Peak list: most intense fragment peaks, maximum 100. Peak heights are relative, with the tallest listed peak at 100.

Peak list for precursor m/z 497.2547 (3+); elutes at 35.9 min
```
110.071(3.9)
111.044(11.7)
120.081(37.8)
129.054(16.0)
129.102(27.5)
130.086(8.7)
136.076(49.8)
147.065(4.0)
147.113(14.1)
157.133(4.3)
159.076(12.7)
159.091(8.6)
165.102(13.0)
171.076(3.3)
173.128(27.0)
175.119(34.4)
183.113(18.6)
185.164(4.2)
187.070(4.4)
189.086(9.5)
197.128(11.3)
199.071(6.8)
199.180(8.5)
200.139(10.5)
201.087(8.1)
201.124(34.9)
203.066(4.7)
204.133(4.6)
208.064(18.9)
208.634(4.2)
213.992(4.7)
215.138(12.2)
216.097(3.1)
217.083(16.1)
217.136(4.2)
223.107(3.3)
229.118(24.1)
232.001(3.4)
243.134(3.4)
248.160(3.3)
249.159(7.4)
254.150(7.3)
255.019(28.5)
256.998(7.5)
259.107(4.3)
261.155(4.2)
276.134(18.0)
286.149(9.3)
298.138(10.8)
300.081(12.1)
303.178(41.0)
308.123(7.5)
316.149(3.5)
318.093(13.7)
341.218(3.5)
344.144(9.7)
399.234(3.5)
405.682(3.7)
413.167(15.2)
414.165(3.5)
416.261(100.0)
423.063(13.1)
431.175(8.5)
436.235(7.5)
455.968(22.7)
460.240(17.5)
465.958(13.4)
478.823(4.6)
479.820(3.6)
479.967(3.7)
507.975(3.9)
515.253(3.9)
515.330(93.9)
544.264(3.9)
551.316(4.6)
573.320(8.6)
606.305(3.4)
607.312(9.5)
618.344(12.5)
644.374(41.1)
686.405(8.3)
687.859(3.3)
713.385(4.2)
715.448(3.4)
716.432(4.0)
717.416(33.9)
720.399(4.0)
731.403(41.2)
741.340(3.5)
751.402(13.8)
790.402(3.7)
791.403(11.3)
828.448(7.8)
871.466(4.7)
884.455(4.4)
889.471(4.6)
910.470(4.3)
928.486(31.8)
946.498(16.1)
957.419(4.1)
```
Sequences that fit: {"LDDSLGGTSEVIQR": "high"}
PTMs: none
Elemental formula: C61H104N18O25
Mass error: +0.2 ppm
Bonds covered: 11 of 13
Source protein: Paired amphipathic helix protein Sin3b (SIN3B, O75182)
Position in protein: 528-541
Protein's organism: Homo sapiens
Measured neutral mass: 1488.742 Da
Annotation: GT internal 159.08, TS-H2O internal 171.08, y1 175.12, TS internal 189.09, SE-H2O internal 199.07, a2 201.12, DS internal 203.07, y3++ 208.63, GGT internal 216.10, SE internal 217.08, b2 229.12, y2-NH3 286.15, DDS-H2O internal 300.08, y2 303.18, a3 316.15, DDS internal 318.09, VIQ internal 341.22, b3 344.14, y3-NH3 399.23, b4-H2O 413.17, y3 416.26, b4 431.18, y8-H2O++ 436.24, y4 515.33, b5 544.26, y5 644.37, y6-H2O 713.39, y6 731.40, b8-H2O 741.34, y8-H2O 871.47, y8 889.47, y9-H2O 928.49, y9 946.50, b10-H2O 957.42

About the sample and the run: Biological source: Homo sapiens. Digestion enzyme: trypsin. Fragmentation used: HCD.